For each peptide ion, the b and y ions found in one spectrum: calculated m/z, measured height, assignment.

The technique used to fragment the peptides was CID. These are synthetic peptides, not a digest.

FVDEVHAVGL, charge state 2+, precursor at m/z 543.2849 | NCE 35
189.123[17%] (y2)
247.144[27%] (b2)
248.648[4%] (y5^2)
288.192[1%] (y3)
359.229[2%] (y4)
362.171[12%] (b3)
362.703[1%] (y7^2)
399.693[6%] (b7^2)
420.217[2%] (y8^2)
449.227[11%] (b8^2)
469.751[2%] (y9^2)
477.738[6%] (b9^2)
491.214[6%] (b4)
496.288[14%] (y5)
590.282[5%] (b5)
595.356[10%] (y6)
724.399[10%] (y7)
727.341[4%] (b6)
798.378[7%] (b7)
839.426[100%] (y8)
897.446[54%] (b8)
938.494[3%] (y9)
954.468[5%] (b9)

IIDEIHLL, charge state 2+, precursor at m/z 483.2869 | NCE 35
227.175[25%] (b2)
245.186[2%] (y2)
342.202[4%] (b3)
370.203[2%] (y6^2)
382.245[4%] (y3)
417.740[6%] (b7^2)
426.745[3%] (y7^2)
471.245[4%] (b4)
495.329[5%] (y4)
584.329[1%] (b5)
624.372[5%] (y5)
721.388[3%] (b6)
739.398[100%] (y6)
834.472[3%] (b7)
852.483[5%] (y7)

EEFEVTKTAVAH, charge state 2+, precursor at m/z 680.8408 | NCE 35
227.114[20%] (y2)
259.092[10%] (b2)
326.182[9%] (y3)
364.208[2%] (y7^2)
397.219[5%] (y4)
406.161[7%] (b3)
413.743[11%] (y8^2)
432.211[1%] (b7^2)
478.264[8%] (y9^2)
498.267[30%] (y5)
518.253[6%] (b9^2)
535.203[16%] (b4)
551.798[100%] (y10^2)
567.787[3%] (b10^2)
603.306[10%] (b11^2)
616.320[22%] (y11^2)
626.362[23%] (y6)
634.272[19%] (b5)
727.410[81%] (y7)
735.320[8%] (b6)
826.478[42%] (y8)
863.415[5%] (b7)
955.521[21%] (y9)
964.462[7%] (b8)
1035.499[6%] (b9)
1102.589[12%] (y10)
1134.568[27%] (b10)
1205.605[45%] (b11)

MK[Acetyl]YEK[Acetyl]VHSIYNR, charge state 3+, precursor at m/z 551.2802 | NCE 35
226.616[5%] (y3^2)
302.153[11%] (b2)
326.674[1%] (y5^2)
395.204[2%] (y6^2)
432.220[1%] (b6^2)
444.738[1%] (y7^2)
452.225[3%] (y3)
465.217[3%] (b3)
500.750[3%] (b7^2)
529.791[5%] (y8^2)
565.309[2%] (y4)
594.259[10%] (b4)
652.341[5%] (y5)
675.844[100%] (y10^2)
760.896[12%] (y11^2)
789.400[5%] (y6)
888.469[1%] (y7)

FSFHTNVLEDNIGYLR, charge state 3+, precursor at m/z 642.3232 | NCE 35
288.203[5%] (y2)
311.190[1%] (y5^2)
368.211[1%] (y6^2)
417.201[5%] (b7^2)
425.725[1%] (y7^2)
451.266[13%] (y3)
473.743[14%] (b8^2)
490.246[5%] (y8^2)
508.288[100%] (y4)
519.235[1%] (b4)
538.264[56%] (b9^2)
546.788[7%] (y9^2)
595.777[7%] (b10^2)
596.322[15%] (y10^2)
620.283[14%] (b5)
621.372[16%] (y5)
652.799[15%] (b11^2)
709.341[82%] (b12^2)
734.326[2%] (b6)
735.415[7%] (y6)
737.852[11%] (b13^2)
819.383[7%] (b14^2)
833.394[17%] (b7)
850.442[10%] (y7)
875.925[4%] (b15^2)
946.478[7%] (b8)
979.484[13%] (y8)
1075.521[22%] (b9)
1092.568[2%] (y9)
1190.548[1%] (b10)
1304.591[2%] (b11)
1305.680[2%] (y11)

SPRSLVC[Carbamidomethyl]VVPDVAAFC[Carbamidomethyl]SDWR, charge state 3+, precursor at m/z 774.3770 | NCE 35
341.193[1%] (b3)
361.198[16%] (y2)
362.148[3%] (y5^2)
400.708[5%] (b7^2)
435.682[8%] (y6^2)
450.242[40%] (b8^2)
471.200[2%] (y7^2)
476.225[8%] (y3)
499.776[34%] (b9^2)
506.719[2%] (y8^2)
541.309[2%] (b5)
548.303[2%] (b10^2)
556.253[2%] (y9^2)
563.257[16%] (y4)
605.816[8%] (b11^2)
640.378[7%] (b6)
655.350[26%] (b12^2)
662.293[100%] (y11^2)
690.869[32%] (b13^2)
711.827[7%] (y12^2)
723.288[29%] (y5)
726.387[55%] (b14^2)
761.361[2%] (y13^2)
800.408[33%] (b7)
841.377[2%] (y14^2)
870.356[36%] (y6)
879.937[28%] (b16^2)
899.477[20%] (b8)
923.453[18%] (b17^2)
941.393[28%] (y7)
980.966[22%] (b18^2)
998.545[60%] (b9)
1012.431[22%] (y8)
1074.006[15%] (b19^2)
1111.499[2%] (y9)
1226.526[3%] (y10)
1323.579[52%] (y11)
1422.647[1%] (y12)
1451.767[1%] (b14)

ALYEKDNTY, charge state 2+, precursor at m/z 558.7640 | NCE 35
182.081[14%] (y1)
185.128[19%] (b2)
283.129[5%] (y2)
303.168[6%] (b5^2)
348.192[11%] (b3)
397.172[1%] (y3)
466.703[89%] (y7^2)
468.227[11%] (b8^2)
477.234[11%] (b4)
512.199[2%] (y4)
523.245[8%] (y8^2)
605.329[3%] (b5)
640.294[19%] (y5)
720.356[2%] (b6)
769.336[30%] (y6)
834.399[8%] (b7)
932.400[100%] (y7)
935.447[40%] (b8)

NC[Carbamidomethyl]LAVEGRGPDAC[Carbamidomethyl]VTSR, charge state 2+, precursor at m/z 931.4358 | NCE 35
275.081[2%] (b2)
363.199[1%] (y3)
388.165[4%] (b3)
459.202[4%] (b4)
462.267[1%] (y4)
558.270[1%] (b5)
588.283[16%] (y11^2)
622.298[2%] (y5)
652.804[1%] (y12^2)
687.313[3%] (b6)
693.335[100%] (y6)
702.338[2%] (y13^2)
737.857[2%] (y14^2)
794.399[3%] (y15^2)
874.414[2%] (y16^2)
900.436[12%] (b8)
905.415[5%] (y8)
957.457[2%] (b9)
962.436[15%] (y9)
1169.537[89%] (b11)
1175.559[3%] (y11)
1240.574[3%] (b12)
1400.604[2%] (b13)
1499.673[2%] (b14)
1687.753[2%] (b16)

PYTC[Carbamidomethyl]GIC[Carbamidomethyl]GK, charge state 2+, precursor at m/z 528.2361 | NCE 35
204.134[4%] (y2)
261.123[19%] (b2)
362.171[9%] (b3)
364.165[13%] (y3)
398.178[1%] (y7^2)
477.249[3%] (y4)
479.710[5%] (y8^2)
522.202[2%] (b4)
534.270[7%] (y5)
692.307[6%] (b6)
694.301[22%] (y6)
795.349[100%] (y7)
852.338[4%] (b7)
909.359[2%] (b8)
958.412[17%] (y8)

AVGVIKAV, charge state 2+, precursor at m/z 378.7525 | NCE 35
118.086[3%] (y1)
171.113[41%] (b2)
189.123[2%] (y2)
293.700[20%] (y6^2)
317.218[6%] (y3)
320.213[2%] (b7^2)
327.203[7%] (b4)
430.302[11%] (y4)
440.287[7%] (b5)
529.371[1%] (y5)
568.382[3%] (b6)
586.392[100%] (y6)
639.419[7%] (b7)